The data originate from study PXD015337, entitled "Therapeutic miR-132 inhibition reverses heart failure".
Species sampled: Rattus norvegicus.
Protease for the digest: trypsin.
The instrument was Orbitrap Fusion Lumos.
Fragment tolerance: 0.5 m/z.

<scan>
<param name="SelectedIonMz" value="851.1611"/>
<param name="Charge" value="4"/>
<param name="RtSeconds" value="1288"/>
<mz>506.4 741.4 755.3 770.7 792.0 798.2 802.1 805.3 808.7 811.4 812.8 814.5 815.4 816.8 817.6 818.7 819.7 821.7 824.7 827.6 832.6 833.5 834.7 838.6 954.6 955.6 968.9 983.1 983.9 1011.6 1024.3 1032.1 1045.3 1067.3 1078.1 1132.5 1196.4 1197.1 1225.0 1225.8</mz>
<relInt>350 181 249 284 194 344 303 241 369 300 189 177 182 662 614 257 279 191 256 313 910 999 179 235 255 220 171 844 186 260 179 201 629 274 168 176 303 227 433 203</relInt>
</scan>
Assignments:
954.6,y10
1011.6,y11 +G
506.4,y11^2
827.6,y27^3
983.1,y33^3
1078.1,y36^3 +VGE
1132.5,b26^2
1196.4,b27^2 +Q
1225.0,b28^2 +G
816.8,b28^3
838.6,b19-H2O^2
755.3,b26^3 or b17^2
Candidate: GLVGEPGPAGSKGETGNKGEPGSAGAQGPPGPSGEEGK, probability 90%
PTMs: none | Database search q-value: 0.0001 | Protein match: Collagen alpha-2(I) chain (Col1a2, P02466) | Residues: 349-386 | Protein's organism: Rattus norvegicus | Measured neutral mass: 3400.615 Da